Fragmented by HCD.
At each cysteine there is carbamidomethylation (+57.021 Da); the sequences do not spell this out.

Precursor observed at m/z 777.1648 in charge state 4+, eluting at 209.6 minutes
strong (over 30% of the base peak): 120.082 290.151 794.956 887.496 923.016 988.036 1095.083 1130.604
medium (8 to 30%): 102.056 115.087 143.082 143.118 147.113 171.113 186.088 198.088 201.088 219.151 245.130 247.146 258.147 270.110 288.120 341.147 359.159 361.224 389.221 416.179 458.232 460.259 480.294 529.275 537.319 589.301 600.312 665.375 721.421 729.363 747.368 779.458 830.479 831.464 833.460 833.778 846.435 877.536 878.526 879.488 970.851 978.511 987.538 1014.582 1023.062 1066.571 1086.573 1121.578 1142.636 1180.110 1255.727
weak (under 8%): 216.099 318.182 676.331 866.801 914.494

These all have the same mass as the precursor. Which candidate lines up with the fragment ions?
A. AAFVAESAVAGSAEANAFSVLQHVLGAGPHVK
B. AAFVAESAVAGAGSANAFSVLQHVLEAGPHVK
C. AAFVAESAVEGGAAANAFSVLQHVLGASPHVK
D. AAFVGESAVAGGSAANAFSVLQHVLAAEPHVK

A (AAFVAESAVAGSAEANAFSVLQHVLGAGPHVK). A count of matched b and y ions gives 26 for A, 15 for B, 12 for C and 6 for D.

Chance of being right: 99%
Identified fragments: 147.113 is y_1, 480.294 is y_4, 537.319 is y_5, 665.375 is y_7, 877.536 is y_9, 1014.582 is y_10, 1142.636 is y_11, 1255.727 is y_12, 721.421 is y_14^2, 794.956 is y_15^2, 830.479 is y_16^2, 887.496 is y_17^2, 923.016 is y_18^2, 987.538 is y_19^2, 1023.062 is y_20^2, 1066.571 is y_21^2, 1095.083 is y_22^2, 1130.604 is y_23^2, 143.082 is b_2, 290.151 is b_3, 389.221 is b_4, 460.259 is b_5, 589.301 is b_6, 676.331 is b_7, 747.368 is b_8, 846.435 is b_9, 914.494 is y_18-17^2, 1086.573 is y_22-17^2, 1121.578 is y_23-18^2, 729.363 is b_8-18, 115.087 is a_2, 361.224 is a_4, 143.118 is internal VA-28, 171.113 is internal VA, 186.088 is internal AN, 198.088 is internal AGS-18, 201.088 is internal AE, 216.099 is internal AGS, 219.151 is internal FV-28, 247.146 is internal FV, 258.147 is internal SAV, 270.110 is internal AES-18, 288.120 is internal AES, 318.182 is internal AFV, 359.159 is internal AESA, 102.056 is E immonium, 120.082 is F immonium, 988.036 is y_19^2+i